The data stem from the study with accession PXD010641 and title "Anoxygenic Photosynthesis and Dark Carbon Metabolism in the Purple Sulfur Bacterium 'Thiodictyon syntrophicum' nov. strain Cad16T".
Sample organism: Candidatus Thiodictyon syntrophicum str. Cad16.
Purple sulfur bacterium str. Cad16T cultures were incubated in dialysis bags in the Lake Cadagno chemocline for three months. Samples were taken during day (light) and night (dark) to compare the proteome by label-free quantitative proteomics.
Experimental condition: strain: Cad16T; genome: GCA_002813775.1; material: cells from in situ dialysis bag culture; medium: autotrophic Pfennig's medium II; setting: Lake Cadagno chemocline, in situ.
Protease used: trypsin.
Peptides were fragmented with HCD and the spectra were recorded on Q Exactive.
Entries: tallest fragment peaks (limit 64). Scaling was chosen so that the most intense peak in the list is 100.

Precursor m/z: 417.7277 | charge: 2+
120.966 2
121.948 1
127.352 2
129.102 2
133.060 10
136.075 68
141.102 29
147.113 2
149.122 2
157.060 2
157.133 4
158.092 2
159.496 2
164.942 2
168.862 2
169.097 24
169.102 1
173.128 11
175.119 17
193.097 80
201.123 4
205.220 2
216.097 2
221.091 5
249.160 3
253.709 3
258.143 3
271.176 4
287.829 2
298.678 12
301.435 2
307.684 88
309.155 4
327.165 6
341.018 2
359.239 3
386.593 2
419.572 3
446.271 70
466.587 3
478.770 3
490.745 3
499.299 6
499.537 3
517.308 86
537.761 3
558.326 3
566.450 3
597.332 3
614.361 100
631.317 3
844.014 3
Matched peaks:
y1 +R	175.12
y3 +AI	359.24
y4 +S	446.27
y5 +A	517.31
y6 +P	614.36
y6²⁺	307.68
b2 +GY	221.09
y1-NH3	158.09
y2-NH3	271.18
y5-H2O	499.30
y6-NH3	597.33
y6-H2O²⁺	298.68
a2	193.10
internal PA-CO	141.10
internal PA	169.10
internal PASA	327.17
imm(Y)	136.08
Match: GYPASAIR
Confidence: almost certain, 99%
Mods: none; Mass error: +1.6 ppm; Bond coverage: 5 of 7